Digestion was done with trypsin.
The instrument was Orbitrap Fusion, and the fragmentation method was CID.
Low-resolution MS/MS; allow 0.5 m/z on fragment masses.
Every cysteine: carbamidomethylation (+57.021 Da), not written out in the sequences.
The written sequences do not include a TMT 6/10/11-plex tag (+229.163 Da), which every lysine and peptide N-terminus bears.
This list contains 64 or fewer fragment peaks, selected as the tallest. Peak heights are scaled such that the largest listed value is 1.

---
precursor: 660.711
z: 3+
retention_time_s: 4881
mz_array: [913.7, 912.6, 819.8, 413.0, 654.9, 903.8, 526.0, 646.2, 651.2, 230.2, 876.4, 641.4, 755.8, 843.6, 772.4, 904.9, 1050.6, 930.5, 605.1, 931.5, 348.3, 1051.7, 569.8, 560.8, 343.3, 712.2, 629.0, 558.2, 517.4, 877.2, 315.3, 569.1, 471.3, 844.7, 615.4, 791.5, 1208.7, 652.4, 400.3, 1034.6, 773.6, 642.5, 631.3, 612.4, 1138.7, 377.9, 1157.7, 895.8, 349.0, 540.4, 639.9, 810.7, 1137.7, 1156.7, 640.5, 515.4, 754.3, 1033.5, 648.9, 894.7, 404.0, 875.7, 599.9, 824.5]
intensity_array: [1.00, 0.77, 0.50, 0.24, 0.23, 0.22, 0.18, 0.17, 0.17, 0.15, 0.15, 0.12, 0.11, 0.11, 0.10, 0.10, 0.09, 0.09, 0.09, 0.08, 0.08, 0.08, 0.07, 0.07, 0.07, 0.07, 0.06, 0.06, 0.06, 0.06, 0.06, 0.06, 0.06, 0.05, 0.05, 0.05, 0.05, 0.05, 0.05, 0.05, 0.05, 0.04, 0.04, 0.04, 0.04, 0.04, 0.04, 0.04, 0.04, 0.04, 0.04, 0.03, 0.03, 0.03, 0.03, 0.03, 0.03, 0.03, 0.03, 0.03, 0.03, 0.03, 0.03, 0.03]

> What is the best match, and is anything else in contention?
LGASTIASPEEYKR
ID confidence: secure, 99%
Also possible: none in contention

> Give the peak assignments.
- b8-H2O, 912.6
- y13²⁺, 819.8
- y4²⁺, 413.0
- parent-H2O³⁺, 654.9
- b13²⁺, 903.8
- y6²⁺, 526.0
- b5-H2O, 641.4
- y11²⁺, 755.8
- b7, 843.6
- b6, 772.4
- y6, 1050.6
- b8, 930.5
- y8²⁺, 605.1
- y3²⁺, 348.3
- y6+i, 1051.7
- b1, 343.3
- a1, 315.3
- b3, 471.3
- b7+i, 844.7
- y8, 1208.7
- b2, 400.3
- b6+i, 773.6
- b5-H2O+i, 642.5
- b4-H2O, 540.4
- y7, 1137.7
- b10, 1156.7
- y2-NH3, 515.4
- y4, 824.5